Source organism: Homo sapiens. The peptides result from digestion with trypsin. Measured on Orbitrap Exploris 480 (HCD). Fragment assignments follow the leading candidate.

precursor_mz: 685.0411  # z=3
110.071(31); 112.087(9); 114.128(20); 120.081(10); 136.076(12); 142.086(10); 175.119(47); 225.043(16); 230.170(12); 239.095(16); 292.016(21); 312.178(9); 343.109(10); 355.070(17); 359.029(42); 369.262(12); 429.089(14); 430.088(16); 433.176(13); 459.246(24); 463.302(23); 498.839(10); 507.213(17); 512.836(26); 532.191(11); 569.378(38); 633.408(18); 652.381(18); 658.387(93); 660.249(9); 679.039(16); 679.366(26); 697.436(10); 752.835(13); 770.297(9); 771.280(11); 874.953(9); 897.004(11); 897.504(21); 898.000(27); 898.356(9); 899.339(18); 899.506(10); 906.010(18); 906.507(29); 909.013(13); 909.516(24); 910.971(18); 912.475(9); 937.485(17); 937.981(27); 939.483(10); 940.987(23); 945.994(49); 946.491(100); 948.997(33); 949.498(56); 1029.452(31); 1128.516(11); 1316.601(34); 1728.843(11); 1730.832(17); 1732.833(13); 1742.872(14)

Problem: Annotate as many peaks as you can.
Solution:
175.119 → y1
532.191 → y3
660.249 → y4
1029.452 → y7
1128.516 → y8
1316.601 → y10
369.262 → b1²⁺
463.302 → b3²⁺
512.836 → b4²⁺
569.378 → b5²⁺
633.408 → b6²⁺
697.436 → b7²⁺
771.280 → y5-NH3
899.339 → y6-NH3
652.381 → prec-H3PO4³⁺
679.039 → prec-H2O³⁺
679.366 → prec-NH3³⁺
112.087 → immonium R-NH3
136.076 → immonium Y

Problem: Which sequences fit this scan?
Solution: (tmtpro)-K(tmtpro)STVLQQQY(ph)NR
Estimated probability: 99%

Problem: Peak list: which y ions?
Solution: y1, y3, y4, y7, y8 and y10.

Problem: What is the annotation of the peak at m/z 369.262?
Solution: Assignment for m/z 369.262: b1²⁺, i.e. the first residue (K), charge 2+.